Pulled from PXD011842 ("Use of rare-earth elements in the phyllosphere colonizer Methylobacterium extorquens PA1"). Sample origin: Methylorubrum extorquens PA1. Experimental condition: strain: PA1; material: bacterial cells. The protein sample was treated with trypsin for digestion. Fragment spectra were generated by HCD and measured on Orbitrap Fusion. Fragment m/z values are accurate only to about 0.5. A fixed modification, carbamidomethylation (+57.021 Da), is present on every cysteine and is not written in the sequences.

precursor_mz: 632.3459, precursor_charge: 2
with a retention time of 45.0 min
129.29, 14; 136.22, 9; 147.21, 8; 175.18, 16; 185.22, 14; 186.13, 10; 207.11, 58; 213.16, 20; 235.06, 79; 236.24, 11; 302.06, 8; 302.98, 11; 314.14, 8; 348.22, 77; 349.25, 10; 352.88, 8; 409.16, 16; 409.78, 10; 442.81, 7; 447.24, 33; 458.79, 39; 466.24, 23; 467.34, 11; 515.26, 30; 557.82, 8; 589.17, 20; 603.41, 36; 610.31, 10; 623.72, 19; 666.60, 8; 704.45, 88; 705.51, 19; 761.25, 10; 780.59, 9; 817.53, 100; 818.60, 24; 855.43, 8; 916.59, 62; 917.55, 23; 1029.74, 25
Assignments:
* 175.18 = y1 +R
* 466.24 = y3 +YQ
* 603.41 = y4 +H
* 704.45 = y5 +T
* 352.88 = y5²⁺
* 817.53 = y6 +I
* 409.16 = y6²⁺
* 916.59 = y7 +V
* 458.79 = y7²⁺
* 1029.74 = y8 +L
* 515.26 = y8²⁺
* 589.17 = y9²⁺ +F
* 235.06 = b2 +SF
* 348.22 = b3 +L
* 447.24 = b4 +V
* 780.59 = b7-H2O
* 207.11 = a2
* 623.72 = precursor-H2O²⁺
* 136.22 = imm(Y)
* 705.51 = y5 13C
* 818.60 = y6 13C
* 917.55 = y7 13C
ID: SFLVITHYQR
ID confidence: 99%
Also possible: none in contention
Modified residues: none; Molecular formula: C59H90N16O15; Calculated monoisotopic mass: 1262.6772 Da; Precursor error: +0.1 ppm; Matched intensity: 81%; Backbone bonds with an ion: 8 of 9; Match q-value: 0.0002